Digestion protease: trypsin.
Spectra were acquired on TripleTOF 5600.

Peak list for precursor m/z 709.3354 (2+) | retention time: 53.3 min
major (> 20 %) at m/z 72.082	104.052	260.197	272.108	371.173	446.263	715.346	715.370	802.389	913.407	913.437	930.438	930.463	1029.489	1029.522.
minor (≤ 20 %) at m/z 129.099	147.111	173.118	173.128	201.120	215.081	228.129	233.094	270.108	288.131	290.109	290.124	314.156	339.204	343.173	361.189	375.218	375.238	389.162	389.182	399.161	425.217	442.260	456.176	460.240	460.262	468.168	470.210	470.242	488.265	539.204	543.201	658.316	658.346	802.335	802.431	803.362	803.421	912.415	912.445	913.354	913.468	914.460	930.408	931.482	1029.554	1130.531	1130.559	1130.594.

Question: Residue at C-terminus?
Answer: K, lysine.

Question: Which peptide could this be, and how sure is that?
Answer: VGMTVQSGPDADIK (99%)

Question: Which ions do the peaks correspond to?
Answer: {"72.08": "immonium V", "104.05": "immonium M", "129.10": "a2", "147.11": "y1", "173.13": "internal TV-CO", "201.12": "internal TV", "215.08": "internal MT-H2O", "233.09": "internal MT", "260.20": "y2", "270.11": "internal GPD", "288.13": "b3", "361.19": "a4", "371.17": "b4-H2O", "375.22": "y3", "389.18": "b4", "446.26": "y4", "460.26": "a5", "470.24": "b5-H2O", "488.27": "b5", "658.35": "y6", "715.37": "y7", "802.39": "y8", "912.45": "y9-H2O", "913.44": "y9-NH3", "930.46": "y9", "1029.52": "y10", "1130.56": "y11"}